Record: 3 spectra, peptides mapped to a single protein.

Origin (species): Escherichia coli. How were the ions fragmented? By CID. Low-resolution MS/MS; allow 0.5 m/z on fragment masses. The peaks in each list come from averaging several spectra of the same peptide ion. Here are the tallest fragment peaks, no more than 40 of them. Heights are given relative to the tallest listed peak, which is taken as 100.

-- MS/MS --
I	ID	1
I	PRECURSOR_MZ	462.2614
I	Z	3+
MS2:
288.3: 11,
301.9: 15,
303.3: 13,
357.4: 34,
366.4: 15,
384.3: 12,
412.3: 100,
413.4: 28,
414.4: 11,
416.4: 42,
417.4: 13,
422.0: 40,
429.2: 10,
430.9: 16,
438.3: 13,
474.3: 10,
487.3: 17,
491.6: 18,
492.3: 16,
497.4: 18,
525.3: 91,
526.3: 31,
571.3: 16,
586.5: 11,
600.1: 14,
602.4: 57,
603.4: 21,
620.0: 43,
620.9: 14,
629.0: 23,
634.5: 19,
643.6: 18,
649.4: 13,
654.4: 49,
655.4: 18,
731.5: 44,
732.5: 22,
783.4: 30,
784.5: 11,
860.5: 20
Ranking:
1. RSPAIEEWLRK (high, 99%)
Assigned peaks: 301.9 y4^2, 303.3 y2, 366.4 y5^2, 384.3 a4, 412.3 b4, 413.4 b4 M+1, 416.4 y3, 417.4 y3 M+1, 430.9 y6^2, 487.3 y7^2, 525.3 b5, 526.3 b5 M+1, 571.3 y9^2, 602.4 y4, 603.4 y4 M+1, 620.0 b10^2, 654.4 b6, 655.4 b6 M+1, 731.5 y5, 732.5 y5 M+1, 783.4 b7, 784.5 b7 M+1, 860.5 y6

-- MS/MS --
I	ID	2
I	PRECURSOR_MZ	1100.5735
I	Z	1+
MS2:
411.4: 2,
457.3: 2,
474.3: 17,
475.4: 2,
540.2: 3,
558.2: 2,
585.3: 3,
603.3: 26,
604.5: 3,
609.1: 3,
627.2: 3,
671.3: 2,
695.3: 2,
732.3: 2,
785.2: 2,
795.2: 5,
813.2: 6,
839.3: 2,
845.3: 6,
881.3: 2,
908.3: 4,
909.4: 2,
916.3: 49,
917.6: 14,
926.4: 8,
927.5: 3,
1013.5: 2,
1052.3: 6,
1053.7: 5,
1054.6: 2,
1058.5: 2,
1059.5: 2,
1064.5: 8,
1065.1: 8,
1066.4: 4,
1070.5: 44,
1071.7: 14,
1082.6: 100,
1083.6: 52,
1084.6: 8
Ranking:
1. SPAIEEWLR (high, 99%)
Assigned peaks: 474.3 y3, 475.4 y3 M+1, 603.3 y4, 916.3 y7, 1013.5 y8, 1082.6 precursor-18

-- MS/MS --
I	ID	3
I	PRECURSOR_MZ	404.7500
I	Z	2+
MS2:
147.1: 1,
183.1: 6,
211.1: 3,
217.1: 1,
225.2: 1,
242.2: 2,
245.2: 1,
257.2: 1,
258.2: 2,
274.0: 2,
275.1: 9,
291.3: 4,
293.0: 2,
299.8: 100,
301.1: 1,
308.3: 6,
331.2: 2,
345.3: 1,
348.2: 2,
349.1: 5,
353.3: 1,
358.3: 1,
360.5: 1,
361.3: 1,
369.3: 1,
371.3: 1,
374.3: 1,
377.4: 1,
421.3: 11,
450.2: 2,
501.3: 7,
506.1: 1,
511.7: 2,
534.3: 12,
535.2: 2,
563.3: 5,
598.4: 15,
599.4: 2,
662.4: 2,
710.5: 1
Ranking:
1. Q(-17.03)VPILQK (high, 99%)
Assigned peaks: 183.1 a2, 211.1 b2, 258.2 y2-17, 275.1 y2, 299.8 y5^2, 308.3 b3, 421.3 b4, 501.3 y4, 534.3 b5, 535.2 b5 M+1, 598.4 y5, 599.4 y5 M+1, 662.4 b6

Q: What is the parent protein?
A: Glutaredoxin 2 (grxB, P0AC59).

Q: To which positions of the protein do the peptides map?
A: QVPILQK (47-53), RSPAIEEWLRK (82-92), SPAIEEWLR (83-91).

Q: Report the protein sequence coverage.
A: 18 of the 215 residues, or 8%.